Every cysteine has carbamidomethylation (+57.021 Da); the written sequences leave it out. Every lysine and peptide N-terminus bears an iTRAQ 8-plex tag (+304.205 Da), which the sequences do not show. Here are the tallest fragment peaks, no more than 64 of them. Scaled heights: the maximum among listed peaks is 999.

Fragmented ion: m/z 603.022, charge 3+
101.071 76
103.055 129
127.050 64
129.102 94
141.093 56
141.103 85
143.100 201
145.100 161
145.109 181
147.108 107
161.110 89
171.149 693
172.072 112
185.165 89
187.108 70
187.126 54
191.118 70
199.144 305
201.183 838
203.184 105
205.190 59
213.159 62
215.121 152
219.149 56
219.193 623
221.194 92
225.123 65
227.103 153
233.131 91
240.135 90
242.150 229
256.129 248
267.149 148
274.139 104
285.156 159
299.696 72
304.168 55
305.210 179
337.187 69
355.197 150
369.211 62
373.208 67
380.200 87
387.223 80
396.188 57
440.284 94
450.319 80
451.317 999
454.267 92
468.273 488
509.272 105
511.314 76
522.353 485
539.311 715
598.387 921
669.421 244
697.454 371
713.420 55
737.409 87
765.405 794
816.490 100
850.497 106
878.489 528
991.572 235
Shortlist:
  YAPELLFFAK - very strong
Mods: only the fixed ones
Formula: C75[13C]14H135N17[15N]2O20
Intensity explained: 38%
Bond coverage: 8 of 9
Protein's organism: Homo sapiens
Neutral mass: 1806.044 Da
Specificity: one end was not made by the enzyme
Order not shown by the fragments: P3-E4
Labelled peaks:
305.210  tag ion
451.317  y1
468.273  b1
511.314  a2
522.353  y2
539.311  b2
669.421  y3
737.409  a4
765.405  b4
816.490  y4
850.497  a5
878.489  b5
991.572  b6

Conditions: Sample organism: Homo sapiens. The sample: material: uterosacral ligament connective tissue. The enzyme used for digestion was trypsin. Measurements were performed with Q Exactive as the instrument.